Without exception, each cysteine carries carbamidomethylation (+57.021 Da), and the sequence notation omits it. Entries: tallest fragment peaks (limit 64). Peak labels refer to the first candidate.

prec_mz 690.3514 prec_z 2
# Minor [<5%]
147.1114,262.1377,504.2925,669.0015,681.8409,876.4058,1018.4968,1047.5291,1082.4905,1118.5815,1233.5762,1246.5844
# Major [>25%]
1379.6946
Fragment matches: y1+ +K (147.1114); y2+ +D (262.1377); y8+ (876.4058); b4+ (504.2925); b9+ (1047.5291); b10+ +A (1118.5815); b11+ +D (1233.5762); prec-NH3++ (681.8409); prec+ (1379.6946)
Best candidate: RYALPPGYEADK - very likely, 90%
Bonds covered: 4 of 11 | Protein match: Heat shock protein 23 (Hsp23, P02516)

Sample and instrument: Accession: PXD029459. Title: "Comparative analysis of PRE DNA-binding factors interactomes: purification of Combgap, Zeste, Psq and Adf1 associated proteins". This one is from Drosophila melanogaster. The digestion used trypsin. Spectrometer: Orbitrap Fusion Lumos.